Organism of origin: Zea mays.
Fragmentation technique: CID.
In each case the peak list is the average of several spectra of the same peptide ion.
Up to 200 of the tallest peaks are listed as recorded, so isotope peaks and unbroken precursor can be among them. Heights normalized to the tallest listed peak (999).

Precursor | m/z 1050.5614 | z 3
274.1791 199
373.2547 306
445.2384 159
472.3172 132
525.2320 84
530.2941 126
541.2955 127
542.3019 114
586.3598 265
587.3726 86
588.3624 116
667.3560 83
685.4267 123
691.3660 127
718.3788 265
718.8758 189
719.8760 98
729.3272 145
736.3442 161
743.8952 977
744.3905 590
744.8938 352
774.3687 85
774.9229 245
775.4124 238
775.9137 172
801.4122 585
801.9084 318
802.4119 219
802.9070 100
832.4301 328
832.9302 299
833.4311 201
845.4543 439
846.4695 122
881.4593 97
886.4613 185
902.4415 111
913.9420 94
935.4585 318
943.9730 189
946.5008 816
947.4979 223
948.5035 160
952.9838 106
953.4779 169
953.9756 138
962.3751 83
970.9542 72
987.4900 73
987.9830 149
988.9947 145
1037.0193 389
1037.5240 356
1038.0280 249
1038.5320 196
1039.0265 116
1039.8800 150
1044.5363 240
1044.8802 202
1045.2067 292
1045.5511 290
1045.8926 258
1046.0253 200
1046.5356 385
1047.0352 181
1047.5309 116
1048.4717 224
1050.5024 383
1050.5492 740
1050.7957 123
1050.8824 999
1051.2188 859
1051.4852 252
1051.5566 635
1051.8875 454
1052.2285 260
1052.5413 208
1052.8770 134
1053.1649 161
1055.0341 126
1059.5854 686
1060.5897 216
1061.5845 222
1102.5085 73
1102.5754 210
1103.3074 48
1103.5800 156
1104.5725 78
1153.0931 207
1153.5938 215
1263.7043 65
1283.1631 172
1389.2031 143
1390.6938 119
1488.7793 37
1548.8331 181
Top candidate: MLDLITLNHVIDGIDPGSSVLTC(+57.02)VNVVVR - 99%
Modified residues: carbamidomethylation on C23 | Chemical formula: C137H233N37O43S2 | Calculated monoisotopic mass: 3148.6624 Da | Matched intensity: 77%
Peak annotations: 274.1791 [y2], 373.2547 [y3], 472.3172 [y4], 530.2941 [y9^2], 541.2955 [int. PGSSVL], 586.3598 [y5], 587.3726 [y5 iso1], 685.4267 [y6], 718.3788 [b13^2], 718.8758 [b13^2 iso1], 743.8952 [y14^2], 744.3905 [y14^2 iso1], 744.8938 [y14^2 iso2], 774.9229 [b14^2], 775.4124 [b14^2 iso1], 775.9137 [b14^2 iso2], 801.4122 [y15^2], 801.9084 [y15^2 iso1], 802.4119 [y15^2 iso2], 802.9070 [y15^2 iso3], 832.4301 [b15^2], 832.9302 [b15^2 iso1], 833.4311 [b15^2 iso2], 845.4543 [y7], 846.4695 [y7 iso1], 886.4613 [y17^2], 935.4585 [y18-17^2], 943.9730 [y18^2], 946.5008 [y8], 947.4979 [y8 iso1], 948.5035 [y8 iso2], 952.9838 [b18^2], 953.4779 [b18^2 iso1], 953.9756 [b18^2 iso2], 987.4900 [b19-18^2], 987.9830 [b19-17^2], 1037.0193 [b20-18^2], 1037.5240 [b20-18^2 iso1], 1038.0280 [b20-18^2 iso2], 1038.5320 [b20-18^2 iso3], 1044.5363 [precursor-18^3], 1044.8802 [precursor-18^3 iso1], 1045.2067 [precursor-18^3 iso2], 1045.5511 [precursor-18^3 iso3], 1046.0253 [b20^2], 1046.5356 [b20^2 iso1], 1047.0352 [b20^2 iso2], 1047.5309 [b20^2 iso3], 1050.5492 [precursor^3], 1050.8824 [precursor^3 iso1], 1051.2188 [precursor^3 iso2], 1051.5566 [precursor^3 iso3], 1059.5854 [y9], 1060.5897 [y9 iso1], 1061.5845 [y9 iso2], 1102.5754 [b21^2], 1153.0931 [b22^2], 1153.5938 [b22^2 iso1], 1263.7043 [b11], 1389.2031 [b26^2], 1548.8331 [b14]